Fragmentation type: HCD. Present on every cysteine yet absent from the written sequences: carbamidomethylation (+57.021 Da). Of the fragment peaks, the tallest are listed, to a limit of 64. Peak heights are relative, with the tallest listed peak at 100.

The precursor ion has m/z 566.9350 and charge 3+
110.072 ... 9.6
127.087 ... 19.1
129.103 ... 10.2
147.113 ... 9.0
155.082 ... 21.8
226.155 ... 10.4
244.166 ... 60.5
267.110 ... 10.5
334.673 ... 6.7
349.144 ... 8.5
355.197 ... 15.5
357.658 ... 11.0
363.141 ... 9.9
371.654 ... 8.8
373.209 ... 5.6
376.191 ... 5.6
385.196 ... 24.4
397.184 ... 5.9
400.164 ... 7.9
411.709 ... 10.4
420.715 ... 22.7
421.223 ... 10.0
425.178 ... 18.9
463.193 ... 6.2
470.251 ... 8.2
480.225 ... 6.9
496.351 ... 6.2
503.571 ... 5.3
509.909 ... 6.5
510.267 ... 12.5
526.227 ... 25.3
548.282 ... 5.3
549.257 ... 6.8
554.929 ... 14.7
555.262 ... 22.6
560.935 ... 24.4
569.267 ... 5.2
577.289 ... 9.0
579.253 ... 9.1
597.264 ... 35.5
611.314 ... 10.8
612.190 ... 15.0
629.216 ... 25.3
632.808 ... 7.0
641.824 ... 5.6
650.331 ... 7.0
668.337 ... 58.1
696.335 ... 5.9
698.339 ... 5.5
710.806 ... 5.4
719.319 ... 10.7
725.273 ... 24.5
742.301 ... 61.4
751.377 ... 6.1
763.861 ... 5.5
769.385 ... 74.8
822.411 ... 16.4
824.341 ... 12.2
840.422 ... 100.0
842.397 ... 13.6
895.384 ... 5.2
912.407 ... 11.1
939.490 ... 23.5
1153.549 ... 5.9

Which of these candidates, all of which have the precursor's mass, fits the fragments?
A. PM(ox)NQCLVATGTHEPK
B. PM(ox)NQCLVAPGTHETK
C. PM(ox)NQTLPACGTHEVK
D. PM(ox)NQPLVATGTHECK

Result: A, PM(ox)NQCLVATGTHEPK. How many b and y ions does each candidate match? 13 for A, 7 for B, 1 for C and 1 for D.

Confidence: 0.99
Ion assignments: 110.072 Imm-H | 129.103 y1-H2O | 147.113 y1 | 226.155 y2-H2O | 244.166 y2 | 267.110 int HE | 334.673 y6^2 | 355.197 y3-H2O | 373.209 y3 | 376.191 y7-H2O^2 | 385.196 y7^2 | 397.184 int TGTH | 411.709 y8-H2O^2 | 420.715 y8^2 | 425.178 int GTHE | 470.251 y9^2 | 510.267 y4 | 560.935 prec-H2O^3 | 611.314 y5 | 629.216 b5-H2O | 650.331 y6-H2O | 668.337 y6 | 719.319 b13-H2O^2 | 742.301 b6-H2O | 751.377 y7-H2O | 769.385 y7 | 822.411 y8-H2O | 840.422 y8 | 912.407 b8-H2O | 939.490 y9